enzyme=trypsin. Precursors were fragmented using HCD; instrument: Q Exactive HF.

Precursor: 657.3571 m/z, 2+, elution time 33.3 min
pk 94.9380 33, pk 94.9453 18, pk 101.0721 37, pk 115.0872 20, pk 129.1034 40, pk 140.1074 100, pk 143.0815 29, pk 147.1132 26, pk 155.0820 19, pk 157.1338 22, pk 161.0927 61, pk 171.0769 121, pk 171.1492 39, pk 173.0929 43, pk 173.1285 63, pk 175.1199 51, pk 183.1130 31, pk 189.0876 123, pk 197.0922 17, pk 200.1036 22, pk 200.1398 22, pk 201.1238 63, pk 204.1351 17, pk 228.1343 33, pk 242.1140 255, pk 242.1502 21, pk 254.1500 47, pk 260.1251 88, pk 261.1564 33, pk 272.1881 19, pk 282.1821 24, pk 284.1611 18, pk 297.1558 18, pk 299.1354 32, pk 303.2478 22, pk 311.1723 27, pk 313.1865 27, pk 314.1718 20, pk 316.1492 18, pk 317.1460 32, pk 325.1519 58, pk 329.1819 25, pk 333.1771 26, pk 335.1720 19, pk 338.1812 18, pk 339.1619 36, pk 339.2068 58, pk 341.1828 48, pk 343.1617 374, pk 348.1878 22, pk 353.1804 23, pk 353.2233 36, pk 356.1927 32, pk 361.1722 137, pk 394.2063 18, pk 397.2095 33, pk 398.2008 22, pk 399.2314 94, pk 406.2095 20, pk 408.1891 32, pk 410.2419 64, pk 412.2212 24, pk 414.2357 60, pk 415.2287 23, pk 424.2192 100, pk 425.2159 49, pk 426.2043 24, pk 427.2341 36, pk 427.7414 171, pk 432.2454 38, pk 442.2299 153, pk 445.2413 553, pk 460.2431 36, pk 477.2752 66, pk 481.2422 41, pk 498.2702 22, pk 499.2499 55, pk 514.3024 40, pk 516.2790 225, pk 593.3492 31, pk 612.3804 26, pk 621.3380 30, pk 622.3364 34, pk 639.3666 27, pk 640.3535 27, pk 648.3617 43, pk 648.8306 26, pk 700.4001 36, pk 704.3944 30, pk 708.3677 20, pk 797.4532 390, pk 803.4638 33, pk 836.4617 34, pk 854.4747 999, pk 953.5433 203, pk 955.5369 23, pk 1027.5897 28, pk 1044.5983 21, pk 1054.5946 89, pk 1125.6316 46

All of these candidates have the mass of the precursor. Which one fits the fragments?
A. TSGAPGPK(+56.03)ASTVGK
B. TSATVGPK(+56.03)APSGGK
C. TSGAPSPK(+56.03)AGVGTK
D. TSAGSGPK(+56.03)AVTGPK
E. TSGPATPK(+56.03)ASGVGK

B - TSATVGPK(+56.03)APSGGK. Matched b and y ion counts: 6 for A, 19 for B, 4 for C, 6 for D and 5 for E.

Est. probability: 0.90
Identified fragments:
129.1034  y1-H2O
147.1132  y1
155.0820  GP internal
161.0927  a2
171.0769  b2-H2O
173.0929  AT internal
173.1285  TV-CO internal
183.1130  TV-H2O internal
189.0876  b2
201.1238  TV internal
204.1351  y2
242.1140  b3-H2O
254.1500  VGP internal
260.1251  b3
261.1564  y3
282.1821  PK(+56.03) internal
299.1354  PSGG internal
329.1819  ATVG internal
333.1771  a4
343.1617  b4-H2O
348.1878  y4
361.1722  b4
399.2314  y8++
410.2419  GPK(+56.03)A internal
427.2341  y5-H2O
427.7414  y9++
432.2454  a5
442.2299  b5-H2O
445.2413  y5
460.2431  b5
477.2752  y10++
498.2702  y6-H2O
499.2499  b6-H2O
516.2790  y6
700.4001  y7
797.4532  y8
836.4617  y9-H2O
854.4747  y9
953.5433  y10
1054.5946  y11
1125.6316  y12